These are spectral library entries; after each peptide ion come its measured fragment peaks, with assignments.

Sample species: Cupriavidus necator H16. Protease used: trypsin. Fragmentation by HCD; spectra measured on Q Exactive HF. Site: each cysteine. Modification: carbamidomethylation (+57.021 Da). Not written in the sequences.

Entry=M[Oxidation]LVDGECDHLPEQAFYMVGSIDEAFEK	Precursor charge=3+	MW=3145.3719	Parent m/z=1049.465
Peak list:
219.113, 3 "internal-AF"; 233.132, 39 "a2"; 258.145, 4 "y2-18"; 261.127, 32 "b2"; 267.116, 3 "internal-YM-28"; 276.155, 5 "y2"; 295.111, 5 "internal-YM"; 296.197, 5 "b3-64"
311.138, 5 "internal-FY"; 355.161, 9 "internal-PEQ"; 360.195, 33 "b3"; 402.234, 4; 423.223, 13 "y3"; 426.198, 6 "internal-PEQA"; 475.222, 7 "b4"; 494.260, 11 "y4"
573.258, 4; 623.303, 14 "y5"; 712.272, 7; 714.214, 4; 715.308, 4; 738.330, 16 "y6"; 757.317, 4 "b7-64"; 770.824, 17 "b13^2"
774.347, 6; 792.344, 4; 797.336, 6 "b14-18^2"; 797.836, 7 "b14-17^2"; 806.342, 40 "b14^2"; 827.298, 13; 851.416, 9 "y7"; 865.877, 6
879.876, 14 "b15^2"; 926.366, 9; 938.447, 22 "y8"; 961.407, 9 "b16^2"; 995.468, 100 "y9"; 1073.401, 7 "b9"; 1094.537, 53 "y10"; 1112.012, 4
1112.513, 7; 1122.489, 5 "b10-64"; 1163.037, 4; 1181.452, 7; 1186.486, 18 "b10"; 1225.577, 45 "y11"; 1252.489, 9; 1280.518, 4
1336.587, 5 "y23^2"; 1351.559, 6; 1388.641, 35 "y12"; 1394.100, 9 "y24^2"; 1397.177, 4; 1399.546, 5; 1412.577, 6 "b12"; 1443.629, 7 "y25^2"
1486.753, 4; 1498.627, 3; 1535.709, 15 "y13"; 1540.639, 4 "b13"; 1606.748, 8 "y14"; 1611.681, 7 "b14"; 1758.748, 5 "b15"; 1960.901, 13 "y17"
Assignment confidence: almost certain, 99%